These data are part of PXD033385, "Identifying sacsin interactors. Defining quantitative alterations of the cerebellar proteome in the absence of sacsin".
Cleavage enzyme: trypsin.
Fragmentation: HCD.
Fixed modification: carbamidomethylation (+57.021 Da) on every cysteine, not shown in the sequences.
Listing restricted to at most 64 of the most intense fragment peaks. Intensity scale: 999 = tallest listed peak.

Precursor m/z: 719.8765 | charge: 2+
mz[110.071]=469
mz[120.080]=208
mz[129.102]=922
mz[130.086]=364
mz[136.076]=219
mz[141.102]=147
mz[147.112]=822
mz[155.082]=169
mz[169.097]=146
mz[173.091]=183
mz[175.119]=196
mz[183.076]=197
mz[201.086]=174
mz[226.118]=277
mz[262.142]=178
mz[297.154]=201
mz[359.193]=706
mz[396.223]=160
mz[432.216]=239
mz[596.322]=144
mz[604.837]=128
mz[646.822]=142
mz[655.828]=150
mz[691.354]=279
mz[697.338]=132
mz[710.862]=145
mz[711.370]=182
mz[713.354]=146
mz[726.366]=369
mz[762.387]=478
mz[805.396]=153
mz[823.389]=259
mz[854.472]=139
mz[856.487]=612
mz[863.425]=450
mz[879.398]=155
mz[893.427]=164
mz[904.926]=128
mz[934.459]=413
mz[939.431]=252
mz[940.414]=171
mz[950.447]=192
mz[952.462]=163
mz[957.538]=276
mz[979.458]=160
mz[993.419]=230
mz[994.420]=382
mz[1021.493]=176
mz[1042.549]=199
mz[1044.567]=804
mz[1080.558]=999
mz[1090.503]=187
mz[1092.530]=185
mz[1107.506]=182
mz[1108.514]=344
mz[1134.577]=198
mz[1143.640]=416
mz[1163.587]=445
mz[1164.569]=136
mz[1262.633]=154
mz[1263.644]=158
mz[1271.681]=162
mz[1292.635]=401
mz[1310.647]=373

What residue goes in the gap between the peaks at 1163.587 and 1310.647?
That is a gap of 147.060, so it matches phenylalanine (F) (residue mass 147.068).

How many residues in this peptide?
Number of residues: 11.

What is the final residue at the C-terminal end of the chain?
Lysine (K)

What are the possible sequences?
KFAIYRWDPDK [confident]

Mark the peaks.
[(1080.558, "b8"), (129.102, "y1-H2O"), (147.112, "y1"), (359.193, "y3"), (1163.587, "y9"), (1292.635, "b10"), (1310.647, "y10"), (130.086, "y1-NH3"), (136.076, "immonium Y"), (120.080, "immonium F"), (711.370, "p-H2O²⁺ isotope"), (262.142, "y2"), (979.458, "y7"), (655.828, "y10²⁺"), (710.862, "p-H2O²⁺"), (646.822, "b10²⁺")]
Further peaks fit a co-eluting peptide: APQVSTPTLVEAAR [z=2] - b2 169.097, y1 175.119, b3 297.154, b4 396.223, y8 856.487, y9 957.538, y10 1044.567, y11 1143.640